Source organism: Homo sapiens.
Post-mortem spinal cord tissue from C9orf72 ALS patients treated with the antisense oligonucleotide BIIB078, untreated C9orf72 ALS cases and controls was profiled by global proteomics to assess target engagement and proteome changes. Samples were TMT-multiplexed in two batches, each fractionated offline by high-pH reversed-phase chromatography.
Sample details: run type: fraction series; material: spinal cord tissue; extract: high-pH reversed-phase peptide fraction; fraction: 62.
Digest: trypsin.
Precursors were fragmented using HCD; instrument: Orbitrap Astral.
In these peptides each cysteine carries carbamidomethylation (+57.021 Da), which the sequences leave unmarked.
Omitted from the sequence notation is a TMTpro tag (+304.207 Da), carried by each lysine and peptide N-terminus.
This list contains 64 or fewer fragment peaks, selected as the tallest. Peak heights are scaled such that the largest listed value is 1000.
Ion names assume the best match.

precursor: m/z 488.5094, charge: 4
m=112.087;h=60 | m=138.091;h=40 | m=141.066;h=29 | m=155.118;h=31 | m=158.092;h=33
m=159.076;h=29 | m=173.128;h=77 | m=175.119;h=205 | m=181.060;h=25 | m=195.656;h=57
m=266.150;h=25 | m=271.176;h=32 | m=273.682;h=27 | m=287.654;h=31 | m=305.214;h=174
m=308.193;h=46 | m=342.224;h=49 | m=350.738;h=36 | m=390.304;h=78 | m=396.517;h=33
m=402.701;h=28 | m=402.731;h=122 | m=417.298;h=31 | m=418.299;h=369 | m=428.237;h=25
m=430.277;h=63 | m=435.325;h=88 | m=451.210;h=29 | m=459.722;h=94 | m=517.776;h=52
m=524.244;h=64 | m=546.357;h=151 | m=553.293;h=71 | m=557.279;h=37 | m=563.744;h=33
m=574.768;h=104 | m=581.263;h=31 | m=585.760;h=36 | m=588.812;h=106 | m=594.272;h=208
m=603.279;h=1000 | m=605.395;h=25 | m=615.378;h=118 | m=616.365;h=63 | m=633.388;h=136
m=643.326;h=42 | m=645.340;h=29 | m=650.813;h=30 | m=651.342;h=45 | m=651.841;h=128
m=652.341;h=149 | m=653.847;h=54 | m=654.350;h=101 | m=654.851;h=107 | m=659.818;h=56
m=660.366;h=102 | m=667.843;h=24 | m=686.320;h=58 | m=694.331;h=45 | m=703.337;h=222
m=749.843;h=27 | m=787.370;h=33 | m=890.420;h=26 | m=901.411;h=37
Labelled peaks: 175.119 [y1] | 287.654 [y4²⁺] | 402.701 [y6²⁺] | 459.722 [y7²⁺] | 524.244 [y8²⁺] | 574.768 [y9²⁺] | 603.279 [y10²⁺] | 659.818 [y11²⁺] | 418.299 [b1] | 546.357 [b2] | 633.388 [b3] | 158.092 [y1-NH3] | 428.237 [y3-NH3] | 557.279 [y4-NH3] | 686.320 [y5-NH3] | 787.370 [y6-NH3] | 901.411 [y7-NH3] | 451.210 [y7-NH3²⁺] | 594.272 [y10-H2O²⁺] | 650.813 [y11-H2O²⁺] | 694.331 [y12-H2O²⁺] | 615.378 [b3-H2O] | 616.365 [b3-NH3] | 390.304 [a1] | 605.395 [a3] | 141.066 [GT-H2O internal] | 159.076 [GT internal] | 112.087 [imm R-NH3] | 305.214 [tag ion]
Peptide call: LQSIGTENTEENRR
Assignment confidence: near certain, 99%
Mods: only the fixed ones
Monoisotopic mass: 1950.0091 Da
Precursor error: -0.3 ppm
Cleavages seen: 10 of 13
From protein: Fructose-bisphosphate aldolase A (ALDOA, P04075)
Location: 44-57
Protein's organism: Homo sapiens
Order taken from the database: T9-E10, E11-R13